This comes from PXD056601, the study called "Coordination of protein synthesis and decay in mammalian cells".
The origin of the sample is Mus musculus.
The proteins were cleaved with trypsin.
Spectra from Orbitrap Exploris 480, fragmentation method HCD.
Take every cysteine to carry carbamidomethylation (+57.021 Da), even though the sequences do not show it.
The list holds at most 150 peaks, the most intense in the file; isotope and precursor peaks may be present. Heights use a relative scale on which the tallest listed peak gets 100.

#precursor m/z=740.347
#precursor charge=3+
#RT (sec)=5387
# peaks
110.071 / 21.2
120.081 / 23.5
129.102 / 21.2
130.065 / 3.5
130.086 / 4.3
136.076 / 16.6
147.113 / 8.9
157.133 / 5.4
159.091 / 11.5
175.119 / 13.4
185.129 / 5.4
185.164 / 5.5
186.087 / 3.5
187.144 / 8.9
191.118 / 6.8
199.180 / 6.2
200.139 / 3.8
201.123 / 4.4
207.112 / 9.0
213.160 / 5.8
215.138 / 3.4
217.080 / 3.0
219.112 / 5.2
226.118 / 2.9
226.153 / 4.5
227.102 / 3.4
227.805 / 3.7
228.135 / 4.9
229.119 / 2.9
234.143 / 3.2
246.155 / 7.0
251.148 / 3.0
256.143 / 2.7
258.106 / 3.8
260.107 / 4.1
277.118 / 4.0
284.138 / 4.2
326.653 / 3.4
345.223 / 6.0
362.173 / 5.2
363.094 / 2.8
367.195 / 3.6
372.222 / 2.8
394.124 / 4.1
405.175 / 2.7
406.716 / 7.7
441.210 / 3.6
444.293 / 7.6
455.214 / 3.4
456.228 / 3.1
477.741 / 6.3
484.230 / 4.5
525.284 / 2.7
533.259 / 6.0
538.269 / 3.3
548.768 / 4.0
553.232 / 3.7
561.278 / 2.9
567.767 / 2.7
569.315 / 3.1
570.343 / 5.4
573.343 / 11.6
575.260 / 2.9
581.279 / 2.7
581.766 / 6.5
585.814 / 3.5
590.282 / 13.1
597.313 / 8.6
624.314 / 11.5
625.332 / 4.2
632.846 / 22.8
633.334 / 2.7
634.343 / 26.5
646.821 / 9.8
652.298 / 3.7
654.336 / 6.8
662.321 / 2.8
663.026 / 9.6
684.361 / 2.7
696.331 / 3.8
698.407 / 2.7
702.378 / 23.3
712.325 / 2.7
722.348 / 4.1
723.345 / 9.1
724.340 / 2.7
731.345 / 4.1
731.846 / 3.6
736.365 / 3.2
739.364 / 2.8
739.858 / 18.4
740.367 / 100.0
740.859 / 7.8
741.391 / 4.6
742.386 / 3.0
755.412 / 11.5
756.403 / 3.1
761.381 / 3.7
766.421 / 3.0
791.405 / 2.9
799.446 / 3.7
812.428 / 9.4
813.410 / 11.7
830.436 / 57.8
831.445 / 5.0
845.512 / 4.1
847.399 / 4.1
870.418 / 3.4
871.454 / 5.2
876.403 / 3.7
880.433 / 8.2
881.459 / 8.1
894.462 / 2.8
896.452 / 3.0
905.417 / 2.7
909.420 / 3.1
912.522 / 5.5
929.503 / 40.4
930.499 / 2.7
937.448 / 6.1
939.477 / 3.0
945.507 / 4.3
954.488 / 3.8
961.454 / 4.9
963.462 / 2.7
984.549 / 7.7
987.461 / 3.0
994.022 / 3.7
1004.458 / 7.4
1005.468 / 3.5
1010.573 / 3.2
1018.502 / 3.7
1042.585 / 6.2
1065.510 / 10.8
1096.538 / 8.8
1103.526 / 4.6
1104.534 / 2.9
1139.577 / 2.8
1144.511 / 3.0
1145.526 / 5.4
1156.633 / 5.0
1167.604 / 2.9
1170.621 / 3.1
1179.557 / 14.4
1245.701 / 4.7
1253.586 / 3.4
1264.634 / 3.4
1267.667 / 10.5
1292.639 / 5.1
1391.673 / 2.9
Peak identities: 110.07 = H immonium, 120.08 = F immonium, 129.10 = y_1-H2O, 130.09 = y_1-NH3, 136.08 = Y immonium, 147.11 = y_1, 159.09 = W immonium, 277.12 = b_4++, 326.65 = b_5++, 362.17 = b_6++, 367.20 = y_3, 455.21 = b_7++, 548.77 = y_9++, 553.23 = b_4, 646.82 = y_11-H2O++, 652.30 = b_5, 723.35 = b_6, 755.41 = y_6, 870.42 = y_7, 909.42 = b_7, 1096.54 = y_9, 1292.64 = y_11-H2O
Interpretation: HMFHVAWVDPEDPYKGYK, probability 90%
Bond coverage: 9 of 17; From protein: Acetyl-CoA carboxylase 1 (Acaca, Q5SWU9); Species: Mus musculus
Further peaks fit a co-eluting peptide: FAGAHLGPEGQNLVQEEVVAR, 3+, precursor 741.05. Ions: 175.12 = y_1, 219.11 = b_2, 246.16 = y_2, 345.22 = y_3, 444.29 = y_4, 484.23 = b_5, 597.31 = b_6, 654.34 = b_7, 702.38 = y_6, 830.44 = y_7, 880.43 = b_9, 929.50 = y_8, 937.45 = b_10, 1042.59 = y_9, 1065.51 = b_11, 1156.63 = y_10, 1179.56 = b_12